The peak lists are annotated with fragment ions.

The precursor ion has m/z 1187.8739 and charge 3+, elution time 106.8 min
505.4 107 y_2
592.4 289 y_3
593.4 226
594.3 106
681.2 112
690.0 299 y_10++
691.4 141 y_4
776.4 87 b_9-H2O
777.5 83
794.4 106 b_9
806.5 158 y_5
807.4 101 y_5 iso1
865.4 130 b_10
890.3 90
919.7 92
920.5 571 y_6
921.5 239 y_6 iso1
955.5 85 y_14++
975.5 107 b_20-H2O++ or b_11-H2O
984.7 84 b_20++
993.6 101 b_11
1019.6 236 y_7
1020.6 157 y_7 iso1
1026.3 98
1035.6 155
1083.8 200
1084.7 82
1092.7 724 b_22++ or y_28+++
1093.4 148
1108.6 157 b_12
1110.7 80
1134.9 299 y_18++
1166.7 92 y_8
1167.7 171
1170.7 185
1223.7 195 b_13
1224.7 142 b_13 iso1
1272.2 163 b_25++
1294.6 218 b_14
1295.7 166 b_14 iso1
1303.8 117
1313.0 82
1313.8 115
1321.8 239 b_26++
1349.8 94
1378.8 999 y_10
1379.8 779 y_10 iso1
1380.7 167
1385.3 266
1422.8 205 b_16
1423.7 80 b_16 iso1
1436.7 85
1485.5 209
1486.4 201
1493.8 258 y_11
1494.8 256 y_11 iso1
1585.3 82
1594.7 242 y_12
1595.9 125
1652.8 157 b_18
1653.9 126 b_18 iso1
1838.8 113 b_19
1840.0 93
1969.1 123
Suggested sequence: ASAGHAVSIAQDDAGADDWETDPDFVNDVSEK(+229.16) (99%)
Mods: a TMT 6/10/11-plex tag on K32; Elemental formula: C148[13C]4H226N39[15N]O59; Bond coverage: 19 of 31; Protein: Src substrate cortactin (CTTN, Q14247); Precursor neutral mass: 3560.600 Da; Order not fixed by the main ion series: A1-I9, G15-A16, P23-D24, E31-K32

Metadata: The sample material stems from Homo sapiens. The sample: strain: SH-SY5Y; material: cell lysate; extract: streptavidin enrichment of probe-labelled proteins. enzyme=trypsin. MS instrument: Orbitrap Fusion Lumos | fragmentation: CID. Expect fragment mass errors of up to 0.5 m/z.